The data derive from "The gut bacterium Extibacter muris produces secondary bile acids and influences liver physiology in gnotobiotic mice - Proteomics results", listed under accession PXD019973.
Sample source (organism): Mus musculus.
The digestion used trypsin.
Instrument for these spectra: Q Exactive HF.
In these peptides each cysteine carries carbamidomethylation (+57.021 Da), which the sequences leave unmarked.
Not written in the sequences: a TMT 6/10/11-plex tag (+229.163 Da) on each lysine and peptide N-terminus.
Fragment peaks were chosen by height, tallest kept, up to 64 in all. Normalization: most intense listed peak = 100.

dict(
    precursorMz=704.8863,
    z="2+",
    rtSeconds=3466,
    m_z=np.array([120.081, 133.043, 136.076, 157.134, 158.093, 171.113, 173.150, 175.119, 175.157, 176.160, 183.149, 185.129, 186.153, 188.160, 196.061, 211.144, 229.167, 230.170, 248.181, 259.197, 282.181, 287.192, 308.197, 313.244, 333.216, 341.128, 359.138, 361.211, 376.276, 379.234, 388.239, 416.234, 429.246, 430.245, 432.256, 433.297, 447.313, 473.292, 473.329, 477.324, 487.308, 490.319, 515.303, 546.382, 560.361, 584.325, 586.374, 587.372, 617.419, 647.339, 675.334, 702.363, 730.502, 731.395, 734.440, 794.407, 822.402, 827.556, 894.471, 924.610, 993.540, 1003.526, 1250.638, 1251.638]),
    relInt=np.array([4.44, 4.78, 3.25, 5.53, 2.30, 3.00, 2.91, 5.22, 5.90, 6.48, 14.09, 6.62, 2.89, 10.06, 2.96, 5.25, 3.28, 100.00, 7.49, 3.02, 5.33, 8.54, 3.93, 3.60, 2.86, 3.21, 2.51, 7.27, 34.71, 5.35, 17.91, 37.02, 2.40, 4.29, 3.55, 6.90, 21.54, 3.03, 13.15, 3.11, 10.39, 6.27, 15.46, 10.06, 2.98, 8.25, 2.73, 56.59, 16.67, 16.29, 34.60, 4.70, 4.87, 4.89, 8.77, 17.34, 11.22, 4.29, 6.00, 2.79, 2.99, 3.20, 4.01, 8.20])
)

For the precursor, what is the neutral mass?
Applying (m/z − 1.00728) × 2 yields 1407.758 Da.

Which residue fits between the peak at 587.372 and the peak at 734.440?
Here the gap is 147.068, a match for phenylalanine (F) with its residue mass of 147.068.

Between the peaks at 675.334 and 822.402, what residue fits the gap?
The two peaks differ by 147.068; this matches phenylalanine (F), residue mass 147.068.

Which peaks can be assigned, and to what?
120.081	F immonium
133.043	C(cam) immonium
230.170	cleaved tag
259.197	a1
287.192	b1
376.276	y1
388.239	a2
416.234	b2
433.297	y2
473.292	y3-17
487.308	a3
490.319	y3
515.303	b3
587.372	y4
647.339	a4
675.334	b4
734.440	y5
794.407	a5
822.402	b5
894.471	y6
993.540	y7

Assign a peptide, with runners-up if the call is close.
GEVCFPGGK, almost certain

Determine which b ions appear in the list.
b1, b2, b3, b4 and b5.